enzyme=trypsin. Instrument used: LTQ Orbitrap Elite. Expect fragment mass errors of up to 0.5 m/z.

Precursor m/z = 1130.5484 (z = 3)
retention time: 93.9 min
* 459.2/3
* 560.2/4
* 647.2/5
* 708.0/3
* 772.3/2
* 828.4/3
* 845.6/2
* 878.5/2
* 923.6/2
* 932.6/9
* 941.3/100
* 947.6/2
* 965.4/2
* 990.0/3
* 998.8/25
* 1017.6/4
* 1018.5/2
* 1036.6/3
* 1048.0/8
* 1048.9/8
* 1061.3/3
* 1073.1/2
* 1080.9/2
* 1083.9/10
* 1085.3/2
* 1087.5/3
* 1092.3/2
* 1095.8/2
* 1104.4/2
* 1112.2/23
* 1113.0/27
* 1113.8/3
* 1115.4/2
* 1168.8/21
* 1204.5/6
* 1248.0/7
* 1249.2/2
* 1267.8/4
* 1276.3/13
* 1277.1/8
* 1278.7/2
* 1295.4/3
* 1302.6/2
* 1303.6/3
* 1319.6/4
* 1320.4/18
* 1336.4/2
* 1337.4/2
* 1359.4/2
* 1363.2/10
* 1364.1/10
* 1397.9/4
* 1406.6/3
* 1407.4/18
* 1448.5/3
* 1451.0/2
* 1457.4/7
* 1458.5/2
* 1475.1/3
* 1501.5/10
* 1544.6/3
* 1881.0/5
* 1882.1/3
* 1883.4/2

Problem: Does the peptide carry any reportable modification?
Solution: Yes, report acetylation on the N-terminus.

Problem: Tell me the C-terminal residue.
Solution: R, that is, arginine.

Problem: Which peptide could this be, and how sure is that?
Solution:
1. (+42.01)-MESSTSSSGSALGAVDPQLQHFIEVETQKQR | 0.99

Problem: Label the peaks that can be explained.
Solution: 459.2 [b4-H2O+], 560.2 [b5-H2O+], 647.2 [b6-H2O+], 708.0 [y11++], 828.4 [y13++], 941.3 [y15++], 998.8 [y16++], 1017.6 [y8+], 1018.5 [y8+ iso1], 1083.9 [y18++], 1112.2 [y19++], 1168.8 [y20++], 1248.0 [y22++], 1276.3 [y23++], 1295.4 [b14+], 1319.6 [y24++], 1363.2 [y25++], 1457.4 [y27++], 1881.0 [y15+], 1882.1 [y15+ iso1]

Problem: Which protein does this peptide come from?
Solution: Mitochondrial import inner membrane translocase subunit Tim8 A (Timm8a1, Q9WVA2), residues 1 to 31.

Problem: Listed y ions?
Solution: y8, y11, y13, y15, y16, y18, y19, y20, y22, y23, y24, y25 and y27.

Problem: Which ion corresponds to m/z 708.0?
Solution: Peak at m/z 708.0, assigned y11++: the last 11 residues (HFIEVETQKQR), charge 2+.

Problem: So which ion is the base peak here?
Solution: Assignment for m/z 941.3: y15++, i.e. the last 15 residues (PQLQHFIEVETQKQR), charge 2+.